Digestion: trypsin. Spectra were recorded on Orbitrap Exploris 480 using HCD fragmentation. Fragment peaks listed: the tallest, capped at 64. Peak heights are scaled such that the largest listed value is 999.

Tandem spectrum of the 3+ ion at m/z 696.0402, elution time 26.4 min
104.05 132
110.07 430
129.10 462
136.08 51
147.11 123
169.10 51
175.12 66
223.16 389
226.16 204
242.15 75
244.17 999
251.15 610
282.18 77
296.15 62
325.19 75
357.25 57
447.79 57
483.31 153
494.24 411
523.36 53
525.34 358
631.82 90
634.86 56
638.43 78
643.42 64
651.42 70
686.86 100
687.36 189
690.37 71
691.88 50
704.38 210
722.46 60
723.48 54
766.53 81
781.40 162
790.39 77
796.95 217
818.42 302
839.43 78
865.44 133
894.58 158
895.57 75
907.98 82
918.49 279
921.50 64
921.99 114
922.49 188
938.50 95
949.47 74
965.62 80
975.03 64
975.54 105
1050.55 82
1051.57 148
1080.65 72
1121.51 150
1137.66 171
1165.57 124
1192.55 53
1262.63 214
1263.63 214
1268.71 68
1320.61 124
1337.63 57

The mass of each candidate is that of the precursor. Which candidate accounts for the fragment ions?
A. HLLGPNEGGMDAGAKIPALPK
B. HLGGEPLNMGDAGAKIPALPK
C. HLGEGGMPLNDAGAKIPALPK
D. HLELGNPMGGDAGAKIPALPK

Candidate B.

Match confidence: 0.90
Peaks accounted for: 104.05: imm. M, 110.07: imm. H, 129.10: y1-H2O, 147.11: y1, 169.10: int(PA), 223.16: a2, 226.16: y2-H2O, 244.17: y2, 251.15: b2, 282.18: int(IPA), 296.15: b6++, 325.19: int(PLN), 357.25: y3, 447.79: y9++, 483.31: y10++, 494.24: b5, 525.34: y5, 634.86: y13++, 638.43: y6, 690.37: precursor-NH3+++, 691.88: y14++, 704.38: b7, 766.53: y7, 781.40: b16++, 796.95: y16++, 818.42: b8, 865.44: b18++, 894.58: y9, 918.49: y19++, 921.99: b19++, 922.49: b19++ isotope, 949.47: b9, 965.62: y10, 975.03: y20++, 975.54: y20++ isotope, 1080.65: y11, 1121.51: b11, 1137.66: y12, 1192.55: b12, 1268.71: y13, 1320.61: b14